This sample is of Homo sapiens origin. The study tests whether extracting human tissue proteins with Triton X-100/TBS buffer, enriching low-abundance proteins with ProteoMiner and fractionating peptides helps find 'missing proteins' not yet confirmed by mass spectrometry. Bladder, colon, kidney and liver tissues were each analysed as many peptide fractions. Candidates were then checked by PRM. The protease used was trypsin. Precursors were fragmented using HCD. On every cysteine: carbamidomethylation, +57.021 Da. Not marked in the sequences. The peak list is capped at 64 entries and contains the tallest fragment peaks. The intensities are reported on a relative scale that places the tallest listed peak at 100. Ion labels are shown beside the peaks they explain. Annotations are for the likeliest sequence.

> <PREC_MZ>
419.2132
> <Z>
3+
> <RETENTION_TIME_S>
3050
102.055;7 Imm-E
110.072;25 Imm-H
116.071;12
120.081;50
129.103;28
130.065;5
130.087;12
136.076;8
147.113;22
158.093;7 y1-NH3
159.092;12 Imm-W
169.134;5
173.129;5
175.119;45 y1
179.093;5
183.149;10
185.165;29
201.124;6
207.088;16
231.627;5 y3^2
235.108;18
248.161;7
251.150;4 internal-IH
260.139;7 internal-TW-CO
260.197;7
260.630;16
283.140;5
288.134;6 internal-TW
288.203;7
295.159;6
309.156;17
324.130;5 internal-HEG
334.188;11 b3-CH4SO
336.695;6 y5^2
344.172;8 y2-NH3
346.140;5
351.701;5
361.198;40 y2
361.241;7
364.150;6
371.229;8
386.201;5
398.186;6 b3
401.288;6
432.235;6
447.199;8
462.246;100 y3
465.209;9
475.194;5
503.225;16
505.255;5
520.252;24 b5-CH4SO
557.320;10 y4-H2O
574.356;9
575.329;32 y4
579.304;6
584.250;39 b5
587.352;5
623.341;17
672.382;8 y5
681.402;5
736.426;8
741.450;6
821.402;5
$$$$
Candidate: M[Oxidation]IHEGPLTWR - 0.99
Elemental formula: C56H86N16O15S; Bond coverage: 6 of 9; Organism: Homo sapiens